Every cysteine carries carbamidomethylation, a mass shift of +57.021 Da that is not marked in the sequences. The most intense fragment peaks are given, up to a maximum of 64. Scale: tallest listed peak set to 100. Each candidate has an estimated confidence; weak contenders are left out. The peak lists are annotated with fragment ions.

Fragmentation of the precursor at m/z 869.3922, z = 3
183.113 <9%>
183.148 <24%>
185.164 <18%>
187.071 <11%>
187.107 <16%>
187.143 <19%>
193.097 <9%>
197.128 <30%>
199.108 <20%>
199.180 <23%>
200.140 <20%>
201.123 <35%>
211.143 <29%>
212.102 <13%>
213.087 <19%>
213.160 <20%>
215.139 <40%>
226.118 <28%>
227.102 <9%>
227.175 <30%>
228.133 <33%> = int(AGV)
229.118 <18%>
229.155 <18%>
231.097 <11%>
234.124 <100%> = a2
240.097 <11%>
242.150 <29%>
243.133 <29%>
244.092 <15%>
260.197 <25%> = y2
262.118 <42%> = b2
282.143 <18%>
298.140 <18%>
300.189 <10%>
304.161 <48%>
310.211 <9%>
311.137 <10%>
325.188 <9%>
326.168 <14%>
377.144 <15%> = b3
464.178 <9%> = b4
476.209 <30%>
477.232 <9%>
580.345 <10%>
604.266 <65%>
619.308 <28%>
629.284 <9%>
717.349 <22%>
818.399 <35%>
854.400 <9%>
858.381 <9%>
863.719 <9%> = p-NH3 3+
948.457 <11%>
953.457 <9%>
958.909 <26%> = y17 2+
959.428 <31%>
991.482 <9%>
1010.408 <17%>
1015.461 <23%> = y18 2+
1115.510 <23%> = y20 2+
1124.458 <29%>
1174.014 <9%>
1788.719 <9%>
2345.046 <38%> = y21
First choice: NFDSLISSNCTEELENAGVEVLK + a calcium ion in place of two protons (+37.947 Da) (site open)
Estimated probability: 0.25
Neutral mass: 2605.155 Da

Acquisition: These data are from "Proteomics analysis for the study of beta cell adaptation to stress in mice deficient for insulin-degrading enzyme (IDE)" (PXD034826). Organism of origin: Mus musculus. Recorded for this sample: strain: NOD; material: pancreatic islets. Protein cleavage by trypsin. Measured on timsTOF. Where isotope peaks gave a fragment's charge, it was converted to its singly charged m/z.